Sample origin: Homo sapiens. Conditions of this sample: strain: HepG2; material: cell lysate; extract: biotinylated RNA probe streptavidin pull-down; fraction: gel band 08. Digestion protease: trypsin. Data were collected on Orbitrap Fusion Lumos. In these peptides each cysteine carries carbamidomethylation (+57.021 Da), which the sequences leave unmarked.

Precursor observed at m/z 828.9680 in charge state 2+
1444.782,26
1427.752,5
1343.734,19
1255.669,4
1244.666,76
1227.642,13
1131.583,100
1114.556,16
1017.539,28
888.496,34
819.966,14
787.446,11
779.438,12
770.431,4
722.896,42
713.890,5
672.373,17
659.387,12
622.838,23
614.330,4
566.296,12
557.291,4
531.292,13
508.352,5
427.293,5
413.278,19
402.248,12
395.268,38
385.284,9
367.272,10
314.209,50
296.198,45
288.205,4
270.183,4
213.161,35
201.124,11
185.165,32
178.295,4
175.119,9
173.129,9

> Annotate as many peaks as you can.
int. TV-CO 173.129, y(1) 175.119, a(2) 185.165, int. TV 201.124, b(2) 213.161, y(2) 288.205, b(3)-H2O 296.198, b(3) 314.209, a(4) 385.284, b(4)-H2O 395.268, y(3) 402.248, b(4) 413.278, int. LTVI 427.293, b(5)-H2O 508.352, y(4) 531.292, y(9)-H2O++ 557.291, y(9)++ 566.296, y(10)++ 622.838, y(5) 659.387, y(11)++ 672.373, y(12)-H2O++ 713.890, y(12)++ 722.896, y(13)++ 779.438, y(6) 787.446, precursor-H2O++ 819.966, y(7) 888.496, y(8) 1017.539, y(9)-NH3 1114.556, y(9) 1131.583, y(10)-NH3 1227.642, y(10) 1244.666, y(11) 1343.734, y(12)-NH3 1427.752, y(12) 1444.782

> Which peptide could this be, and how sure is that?
1) VLTVINQ[Deamidated]TQKENLR (prob. 0.99)